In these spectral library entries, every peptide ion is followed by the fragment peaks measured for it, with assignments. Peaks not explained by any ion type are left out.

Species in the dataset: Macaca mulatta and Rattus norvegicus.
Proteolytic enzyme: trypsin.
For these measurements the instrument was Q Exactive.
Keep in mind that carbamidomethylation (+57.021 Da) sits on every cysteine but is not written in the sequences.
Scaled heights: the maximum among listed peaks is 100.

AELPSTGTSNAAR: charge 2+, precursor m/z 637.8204
173.092 14 a2
175.118 11 y1
186.087 36 int. NA
201.086 73 b2
472.231 14 y10-H2O 2+
481.235 33 y10 2+
676.333 32 y7
777.380 28 y8
864.408 43 y9
961.465 100 y10
Confidence in the match: 99%

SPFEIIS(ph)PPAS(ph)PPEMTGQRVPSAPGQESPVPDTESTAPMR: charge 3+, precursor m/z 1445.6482
314.144 14 b3-H2O
332.156 20 b3
374.166 22 int. PFE
403.207 16 y3
433.204 12 a4
443.185 11 b4-H2O
461.198 94 b4
474.251 9 y4
487.251 12 int. PFEI
546.288 28 a5
556.272 17 b5-H2O
574.281 76 b5
659.366 11 a6
662.319 20 y6
669.352 17 b6-H2O
687.362 16 b6
756.384 54 b7-H3PO4
853.434 13 b8-H3PO4
892.409 64 y8
899.911 13 y17 2+
1021.530 13 b10-H3PO4
1104.485 85 y10
1188.524 20 b11-H3PO4
1247.589 16 y24 2+
1298.124 10 y25 2+
1300.610 48 y12
1387.636 28 y13
1516.218 13 y29-H2O 2+
1516.696 28 y14
1517.675 11 b29-H3PO4 2+
1525.207 100 y29 2+
1595.251 7 y31-H3PO4 2+
1643.761 24 y32-H3PO4 2+
1683.756 18 y16-H2O
1692.283 35 y33-H3PO4 2+
1692.785 84 y33-H3PO4 2+ isotope
1701.751 6 y16
1732.291 9 y33-H2O 2+
1741.275 19 y33 2+
1775.792 9 y34-H3PO4 2+
1798.809 30 y17
1832.303 12 y35-H3PO4 2+
2053.948 14 y20
Confidence in the match: 98%

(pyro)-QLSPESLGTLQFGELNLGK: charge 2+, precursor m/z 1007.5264
147.112 7 y1
185.091 6 int. SP
199.107 24 int. PE-CO
204.133 36 y2
227.101 87 int. PE
296.122 100 int. SPE-H2O
312.155 6 b3
314.133 62 int. SPE
317.217 25 y3
381.211 8 a4
391.194 7 b4-H2O
409.206 35 b4
414.236 5 y4-NH3
431.260 39 y4
484.239 5 int. PESLG
510.249 7 a5
520.242 6 b5-H2O
538.247 41 b5
544.342 44 y5
607.270 40 b6-H2O
625.280 21 b6
673.384 7 y6
720.348 34 b7-H2O
730.406 43 y7
842.942 7 y16-H2O 2+
877.471 65 y8
987.520 7 y9-H2O
988.512 33 y9-NH3
1005.528 36 y9
1118.607 25 y10
1219.655 19 y11
1258.674 14 y12-H2O
1259.676 14 y12-H2O isotope
1276.680 95 y12
1389.773 14 y13
1390.772 15 y13 isotope
1476.801 18 y14
Confidence in the match: 99%

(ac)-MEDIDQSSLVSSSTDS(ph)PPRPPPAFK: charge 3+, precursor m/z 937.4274
199.070 7 int. TD-H2O
201.122 13 int. SL
217.080 6 int. TD
227.064 27 int. ED-H2O
229.116 7 int. DI
244.091 11 int. DQ
245.075 85 int. ED
270.142 7 int. SSL-H2O
288.153 6 int. SSL
294.179 9 y2
303.098 23 b2
331.122 5 int. DQS
351.211 9 int. PPR
357.174 5 int. IDQ
418.124 75 b3
462.268 6 y4
473.184 11 int. EDID
503.212 16 a4
503.791 13 y9 2+
531.207 39 b4
538.301 6 y10-H3PO4 2+
559.319 8 y5
646.239 6 b5
656.371 60 y6
689.854 6 y13-H3PO4 2+
690.355 6 y13-H3PO4 2+ isotope
733.371 8 y14-H3PO4 2+
776.885 23 y15-H3PO4 2+
782.355 6 y14 2+
825.873 20 y15 2+
843.312 5 b7-H2O
861.322 13 b7
875.408 12 y16 2+
909.521 8 y8
926.478 8 y18-H3PO4 2+
969.992 9 y19-H3PO4 2+
975.459 8 y18 2+
1006.575 100 y9
1018.980 9 y19 2+
1074.502 8 y20-NH3 2+
1091.535 13 y21-H3PO4 2+
1140.521 10 y21 2+
1173.573 13 y10
1190.624 7 y11-H3PO4
1291.666 6 y12-H3PO4
1378.704 7 y13-H3PO4
1465.735 7 y14-H3PO4
1476.678 6 y13
1552.765 18 y15-H3PO4
1563.709 6 y14
1650.744 17 y15
Confidence in the match: 99%

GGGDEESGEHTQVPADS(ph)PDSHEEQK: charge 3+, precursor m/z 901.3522
230.076 9 int. GGD
257.161 13 y2-H2O
258.143 22 y2-NH3
275.171 12 y2
284.125 15 int. PAD
287.098 30 b4
386.201 11 y3-H2O
398.128 18 b5-H2O
404.214 9 y3
466.240 11 int. HTQV
485.219 27 y8 2+
519.727 13 y9-H3PO4 2+
533.257 12 y4
545.182 8 b6
577.242 20 y10-H3PO4 2+
592.723 9 b12 2+
661.285 87 y12-H3PO4 2+
663.198 5 int. PADS(ph)PD
670.309 5 y5
710.273 45 y12 2+
739.334 22 y6-H2O
757.346 42 y6
872.364 8 y7
951.414 11 y8-H2O
955.331 17 b10
969.427 45 y8
1038.439 20 y9-H3PO4
1056.394 11 b11
1136.435 14 y9
1153.469 25 y10-H3PO4
1166.426 17 b12-H2O
1184.441 48 b12
1224.511 11 y11-H3PO4
1255.513 18 a13
1265.508 26 b13-H2O
1283.512 100 b13
1321.565 80 y12-H3PO4
1419.535 26 y12
1420.534 27 y12 isotope
1566.621 9 b16
1635.655 11 b17-H3PO4
Confidence in the match: 99%